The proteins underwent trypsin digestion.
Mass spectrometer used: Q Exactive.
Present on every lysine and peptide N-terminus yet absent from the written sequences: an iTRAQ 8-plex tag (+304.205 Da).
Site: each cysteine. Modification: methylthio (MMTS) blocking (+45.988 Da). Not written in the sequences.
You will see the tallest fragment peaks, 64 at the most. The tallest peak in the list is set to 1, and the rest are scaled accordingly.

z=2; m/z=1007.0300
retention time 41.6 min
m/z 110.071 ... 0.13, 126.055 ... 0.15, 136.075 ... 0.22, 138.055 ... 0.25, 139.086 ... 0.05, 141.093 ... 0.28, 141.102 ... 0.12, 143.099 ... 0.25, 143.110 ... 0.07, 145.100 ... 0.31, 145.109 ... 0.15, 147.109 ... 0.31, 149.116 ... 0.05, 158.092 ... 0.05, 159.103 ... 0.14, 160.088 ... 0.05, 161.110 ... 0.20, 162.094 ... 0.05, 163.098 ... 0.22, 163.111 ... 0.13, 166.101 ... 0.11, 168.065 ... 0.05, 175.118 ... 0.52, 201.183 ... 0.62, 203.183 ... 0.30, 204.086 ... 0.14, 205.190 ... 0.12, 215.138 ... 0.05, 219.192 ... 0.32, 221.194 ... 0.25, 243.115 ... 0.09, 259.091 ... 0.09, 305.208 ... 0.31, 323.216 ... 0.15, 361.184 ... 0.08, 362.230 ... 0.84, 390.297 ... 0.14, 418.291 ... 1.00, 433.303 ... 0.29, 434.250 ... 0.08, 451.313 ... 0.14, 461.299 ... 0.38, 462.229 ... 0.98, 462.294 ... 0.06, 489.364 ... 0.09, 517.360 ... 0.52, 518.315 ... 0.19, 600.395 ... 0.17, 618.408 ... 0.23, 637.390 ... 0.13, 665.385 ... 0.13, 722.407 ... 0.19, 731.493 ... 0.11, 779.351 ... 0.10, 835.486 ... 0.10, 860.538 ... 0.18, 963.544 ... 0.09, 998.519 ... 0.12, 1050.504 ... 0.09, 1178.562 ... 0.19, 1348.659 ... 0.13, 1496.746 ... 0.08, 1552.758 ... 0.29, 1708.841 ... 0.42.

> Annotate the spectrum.
175.118,y(1) +R
361.184,y(3) +GE
462.229,y(4) +T
779.351,y(7) +TTD
1050.504,y(10) +GTL
1178.562,y(12) +GA
1348.659,y(14) +GL
1552.758,y(16) +GF
362.230,b(1) +G
461.299,b(2) +V
518.315,b(3) +G
665.385,b(4) +F
722.407,b(5) +G
835.486,b(6) +L
963.544,b(8) +GA
158.092,y(1)-NH3
433.303,a(2)
637.390,a(4)
998.519,p-NH3++
305.208,tag ion

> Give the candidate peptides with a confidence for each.
1. GVGFGLGAGTLTTDTGER [99%]

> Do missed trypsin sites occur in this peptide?
The peptide contains none.

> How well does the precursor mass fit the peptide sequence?
Calculated m/z 1007.0313 implies an error of -1.3 ppm.

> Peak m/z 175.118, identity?
m/z 175.118 represents y(1), namely the last residue (R), charge 1+.